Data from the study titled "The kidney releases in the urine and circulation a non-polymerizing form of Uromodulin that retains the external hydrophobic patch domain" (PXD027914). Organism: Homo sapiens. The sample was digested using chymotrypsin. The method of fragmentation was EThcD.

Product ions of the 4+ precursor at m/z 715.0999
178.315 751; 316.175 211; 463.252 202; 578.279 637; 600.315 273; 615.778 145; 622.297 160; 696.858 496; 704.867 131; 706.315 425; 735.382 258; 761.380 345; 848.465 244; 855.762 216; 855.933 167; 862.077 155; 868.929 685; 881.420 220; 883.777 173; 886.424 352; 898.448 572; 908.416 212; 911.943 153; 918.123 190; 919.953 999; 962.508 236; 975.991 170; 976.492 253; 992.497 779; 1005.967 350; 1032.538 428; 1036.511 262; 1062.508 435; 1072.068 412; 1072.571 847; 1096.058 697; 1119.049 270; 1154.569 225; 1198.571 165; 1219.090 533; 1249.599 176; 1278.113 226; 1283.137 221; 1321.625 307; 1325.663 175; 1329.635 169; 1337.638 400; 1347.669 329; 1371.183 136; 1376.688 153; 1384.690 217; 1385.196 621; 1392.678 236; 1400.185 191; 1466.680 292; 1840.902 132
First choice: TVSGTDC(+57.02)VAKEATEAAKC(+57.02)NLLAEKQY - 0.99
Formula: C119H197N33O44S2; Calculated monoisotopic mass: 2856.3634 Da; Explained intensity: 51%; Order not fixed by the main ion series: T1-V2, S3-T5, C7-A9, E11-T13, A15-K17
Peaks accounted for:
463.252: c(5)
578.279: c(6)
622.297: z(5)
696.858: z(12)++
704.867: y(12)++
735.382: z(6)
761.380: z(13)++
848.465: z(7)
855.762: c(24)+++
868.929: c(17)++
886.424: y(24)+++
898.448: c(25)+++
908.416: c(9)
911.943: z(16)++
919.953: y(16)++
962.508: z(8)
975.991: z(17)++
976.492: z(17)++ iso1
1005.967: c(19)++
1036.511: c(10)
1062.508: c(20)++
1119.049: c(21)++
1154.569: c(22)++
1198.571: z(21)++
1219.090: c(23)++
1283.137: c(24)++
1337.638: c(13)
1466.680: c(14)